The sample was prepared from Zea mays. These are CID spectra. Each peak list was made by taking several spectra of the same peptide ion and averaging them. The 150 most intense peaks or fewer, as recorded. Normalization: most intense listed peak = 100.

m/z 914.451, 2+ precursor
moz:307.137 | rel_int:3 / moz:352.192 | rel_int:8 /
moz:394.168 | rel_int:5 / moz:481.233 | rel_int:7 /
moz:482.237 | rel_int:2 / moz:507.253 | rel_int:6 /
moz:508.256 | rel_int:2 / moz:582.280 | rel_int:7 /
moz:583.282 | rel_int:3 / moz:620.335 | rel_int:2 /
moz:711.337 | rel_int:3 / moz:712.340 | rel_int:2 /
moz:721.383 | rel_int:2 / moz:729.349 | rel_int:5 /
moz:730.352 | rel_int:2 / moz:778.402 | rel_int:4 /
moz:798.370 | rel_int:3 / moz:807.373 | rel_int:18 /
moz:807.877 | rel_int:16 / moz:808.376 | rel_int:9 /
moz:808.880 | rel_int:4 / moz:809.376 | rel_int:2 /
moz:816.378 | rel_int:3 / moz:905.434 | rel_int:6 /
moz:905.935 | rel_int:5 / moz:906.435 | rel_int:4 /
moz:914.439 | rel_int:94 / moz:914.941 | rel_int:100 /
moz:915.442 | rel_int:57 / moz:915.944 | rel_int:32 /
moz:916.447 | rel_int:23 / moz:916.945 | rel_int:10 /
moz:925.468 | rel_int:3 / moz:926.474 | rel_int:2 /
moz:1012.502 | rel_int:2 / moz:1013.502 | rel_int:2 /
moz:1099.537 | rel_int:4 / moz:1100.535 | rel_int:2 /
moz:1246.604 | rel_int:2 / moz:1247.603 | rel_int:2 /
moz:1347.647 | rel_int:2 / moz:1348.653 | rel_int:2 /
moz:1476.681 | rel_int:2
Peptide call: TLHETFSSFGTILSC[Carbamidomethyl]K
Estimated probability: 99%
PTMs: carbamidomethylation on C15; Residues the ladder does not order: T1-L2, C15-K16
Fragment assignments: 307.137 -> y2, 394.168 -> y3, 507.253 -> y4, 620.335 -> y5, 721.383 -> y6, 778.402 -> y7, 925.468 -> y8, 1012.502 -> y9, 1099.537 -> y10, 1246.604 -> y11, 1347.647 -> y12, 1476.681 -> y13, 807.373 -> y14++, 352.192 -> b3, 481.233 -> b4, 582.280 -> b5, 729.349 -> b6, 816.378 -> b7, 711.337 -> b6-H2O, 798.370 -> b7-H2O, 905.434 -> precursor-H2O++, 914.439 -> precursor++, 482.237 -> b4 isotope, 508.256 -> y4 isotope, 583.282 -> b5 isotope, 712.340 -> b6-H2O isotope, 730.352 -> b6 isotope, 807.877 -> y14++ isotope, 808.376 -> y14++ 2nd isotope, 808.880 -> y14++ 3rd isotope, 905.935 -> precursor-H2O++ isotope, 906.435 -> precursor-H2O++ 2nd isotope, 914.941 -> precursor++ isotope, 915.442 -> precursor++ 2nd isotope, 915.944 -> precursor++ 3rd isotope, 926.474 -> y8 isotope, 1013.502 -> y9 isotope, 1100.535 -> y10 isotope, 1247.603 -> y11 isotope, 1348.653 -> y12 isotope